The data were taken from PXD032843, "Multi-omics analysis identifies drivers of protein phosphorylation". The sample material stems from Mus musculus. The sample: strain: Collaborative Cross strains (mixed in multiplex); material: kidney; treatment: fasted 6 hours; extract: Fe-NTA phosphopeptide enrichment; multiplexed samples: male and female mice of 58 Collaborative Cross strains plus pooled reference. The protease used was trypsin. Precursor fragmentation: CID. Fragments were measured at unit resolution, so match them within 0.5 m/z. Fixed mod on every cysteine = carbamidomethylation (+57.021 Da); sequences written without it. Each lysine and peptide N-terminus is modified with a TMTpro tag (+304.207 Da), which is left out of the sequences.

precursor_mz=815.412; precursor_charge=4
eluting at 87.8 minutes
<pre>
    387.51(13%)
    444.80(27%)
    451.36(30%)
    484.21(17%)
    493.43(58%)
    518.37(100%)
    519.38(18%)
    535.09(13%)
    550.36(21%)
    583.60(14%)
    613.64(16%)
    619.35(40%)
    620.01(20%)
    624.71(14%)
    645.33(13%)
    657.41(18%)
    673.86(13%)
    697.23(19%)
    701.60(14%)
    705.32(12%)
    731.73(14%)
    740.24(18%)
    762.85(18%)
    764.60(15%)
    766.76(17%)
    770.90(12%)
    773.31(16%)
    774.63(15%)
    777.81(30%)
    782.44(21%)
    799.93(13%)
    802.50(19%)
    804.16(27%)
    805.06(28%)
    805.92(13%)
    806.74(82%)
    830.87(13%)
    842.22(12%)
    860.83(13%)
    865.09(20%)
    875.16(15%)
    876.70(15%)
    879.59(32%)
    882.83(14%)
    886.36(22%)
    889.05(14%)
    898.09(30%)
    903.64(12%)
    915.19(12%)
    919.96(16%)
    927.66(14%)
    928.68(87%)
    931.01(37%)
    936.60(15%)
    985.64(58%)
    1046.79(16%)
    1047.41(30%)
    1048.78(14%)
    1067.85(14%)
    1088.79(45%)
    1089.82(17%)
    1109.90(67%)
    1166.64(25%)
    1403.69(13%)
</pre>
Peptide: NVPPGLDEYNPFSDSRT(+79.97)PPPGSVK (confidence 75%); or NVPPGLDEYNPFSDS(+79.97)RTPPPGSVK (confidence 20%)
Measured neutral mass: 3257.619 Da
What each peak is under the best match: y6++ at 444.80, y1 at 451.36, y7++ at 493.43, b2 at 518.37, b2 isotope at 519.38, y2 at 550.36, y14+++ at 619.35, y12++ at 806.74, y14++ at 928.68, y15-H3PO4++ at 936.60, y7 at 985.64, b16++ at 1047.41, b17-H3PO4++ at 1088.79, y8 at 1166.64, b10 at 1403.69